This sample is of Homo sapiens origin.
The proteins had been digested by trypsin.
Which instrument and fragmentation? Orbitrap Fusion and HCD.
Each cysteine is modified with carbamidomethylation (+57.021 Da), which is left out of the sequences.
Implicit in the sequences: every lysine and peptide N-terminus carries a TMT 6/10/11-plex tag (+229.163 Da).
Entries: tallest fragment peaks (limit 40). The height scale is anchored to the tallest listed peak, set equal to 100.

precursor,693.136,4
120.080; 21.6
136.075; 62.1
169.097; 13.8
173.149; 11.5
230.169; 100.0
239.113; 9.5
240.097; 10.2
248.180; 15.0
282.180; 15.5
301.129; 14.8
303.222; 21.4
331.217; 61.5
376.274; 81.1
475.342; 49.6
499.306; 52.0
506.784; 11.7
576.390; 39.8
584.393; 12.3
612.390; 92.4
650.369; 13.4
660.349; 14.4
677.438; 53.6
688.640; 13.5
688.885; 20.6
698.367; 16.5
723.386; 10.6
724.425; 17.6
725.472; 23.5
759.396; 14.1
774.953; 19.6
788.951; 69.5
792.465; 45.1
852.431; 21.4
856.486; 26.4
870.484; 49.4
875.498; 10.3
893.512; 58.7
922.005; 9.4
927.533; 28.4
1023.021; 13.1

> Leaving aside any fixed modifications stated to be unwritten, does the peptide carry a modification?
None to report.

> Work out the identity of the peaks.
y1 (376.274) | y2 (475.342) | y3 (576.390) | y4 (677.438) | y5 (792.465) | y6 (893.512) | y11^2 (922.005) | y13^2 (1023.021) | b1 (331.217) | b3 (499.306) | b4 (612.390) | b5 (725.472) | b7 (927.533) | b9^2 (724.425) | b10^2 (788.951) | b11^2 (870.484) | b14^3 (698.367) | y6-H2O (875.498) | y7-H2O^2 (506.784) | a1 (303.222) | a4 (584.393) | precursor-NH3^4 (688.885) | PA internal (169.097) | HT internal (239.113) | PAL internal (282.180) | YH internal (301.129) | YKE internal (650.369) | SDYK internal (723.386) | Imm-Y (136.075) | cleaved tag (230.169)

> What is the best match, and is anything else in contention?
TPALISDYKEYHTDTTVK
How sure: very high